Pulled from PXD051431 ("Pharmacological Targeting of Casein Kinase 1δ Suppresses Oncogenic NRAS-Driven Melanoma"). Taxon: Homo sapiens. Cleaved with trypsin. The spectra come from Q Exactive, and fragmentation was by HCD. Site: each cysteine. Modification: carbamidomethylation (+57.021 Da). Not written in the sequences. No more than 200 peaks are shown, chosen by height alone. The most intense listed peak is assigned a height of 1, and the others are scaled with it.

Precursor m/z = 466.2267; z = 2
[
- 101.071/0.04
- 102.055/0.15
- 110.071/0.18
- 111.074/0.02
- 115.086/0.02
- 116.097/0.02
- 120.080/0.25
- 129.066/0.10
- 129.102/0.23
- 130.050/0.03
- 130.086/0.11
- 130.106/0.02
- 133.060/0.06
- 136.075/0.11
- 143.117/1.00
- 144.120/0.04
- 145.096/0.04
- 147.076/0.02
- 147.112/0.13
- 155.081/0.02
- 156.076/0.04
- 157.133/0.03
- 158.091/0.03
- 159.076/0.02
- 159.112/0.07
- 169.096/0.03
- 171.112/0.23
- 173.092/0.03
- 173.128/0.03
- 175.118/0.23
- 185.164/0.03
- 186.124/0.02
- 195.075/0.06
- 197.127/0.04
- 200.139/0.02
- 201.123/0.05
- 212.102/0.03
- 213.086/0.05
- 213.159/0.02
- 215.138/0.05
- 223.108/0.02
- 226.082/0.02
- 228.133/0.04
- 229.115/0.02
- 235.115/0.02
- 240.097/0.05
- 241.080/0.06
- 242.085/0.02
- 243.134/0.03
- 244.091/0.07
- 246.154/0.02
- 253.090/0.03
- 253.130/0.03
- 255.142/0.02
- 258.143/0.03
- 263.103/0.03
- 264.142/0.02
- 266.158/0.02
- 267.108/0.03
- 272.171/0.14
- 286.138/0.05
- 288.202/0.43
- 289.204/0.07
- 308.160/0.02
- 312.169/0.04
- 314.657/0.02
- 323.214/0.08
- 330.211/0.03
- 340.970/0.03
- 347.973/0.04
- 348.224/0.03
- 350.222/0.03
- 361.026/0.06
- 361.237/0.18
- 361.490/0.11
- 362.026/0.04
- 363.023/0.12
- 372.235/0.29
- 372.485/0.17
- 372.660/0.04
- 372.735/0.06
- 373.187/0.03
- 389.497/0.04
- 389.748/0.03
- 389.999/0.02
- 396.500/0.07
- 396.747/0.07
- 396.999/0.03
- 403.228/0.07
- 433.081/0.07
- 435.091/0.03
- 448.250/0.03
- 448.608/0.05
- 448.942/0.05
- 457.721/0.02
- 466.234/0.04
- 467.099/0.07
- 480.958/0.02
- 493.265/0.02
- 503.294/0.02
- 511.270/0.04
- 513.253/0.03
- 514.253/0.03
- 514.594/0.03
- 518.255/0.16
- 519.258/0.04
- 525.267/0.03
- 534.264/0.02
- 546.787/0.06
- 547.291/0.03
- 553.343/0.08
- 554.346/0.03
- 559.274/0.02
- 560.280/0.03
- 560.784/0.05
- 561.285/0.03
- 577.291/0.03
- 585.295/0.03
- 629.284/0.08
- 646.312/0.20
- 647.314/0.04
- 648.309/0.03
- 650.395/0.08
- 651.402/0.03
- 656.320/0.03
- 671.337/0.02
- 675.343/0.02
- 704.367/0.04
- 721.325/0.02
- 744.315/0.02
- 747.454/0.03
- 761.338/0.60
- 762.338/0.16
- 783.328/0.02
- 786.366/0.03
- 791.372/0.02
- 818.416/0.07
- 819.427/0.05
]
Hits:
1. GLDQDDLR: 99%
Mods: none | Calculated monoisotopic mass: 930.4407 Da | Bonds covered: 6 of 7 | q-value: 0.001 | Taxon: Homo sapiens | Neutral mass: 930.439 Da | Termini: one end was not made by the enzyme | Stretches of unproven order: G1-L2
Assigned peaks:
143.117	a2
761.338	y6
288.202	y2
175.118	y1
171.112	b2
646.312	y5
762.338	y6 M+1
518.255	y4
629.284	y5-NH3
403.228	y3
289.204	y2 M+1
286.138	b3
372.660	y6-NH3²⁺
519.258	y4 M+1
647.314	y5 M+1
144.120	a2 M+1
101.071	immonium Q
258.143	a3
158.091	y1-NH3
744.315	y6-NH3
314.657	y5-H2O²⁺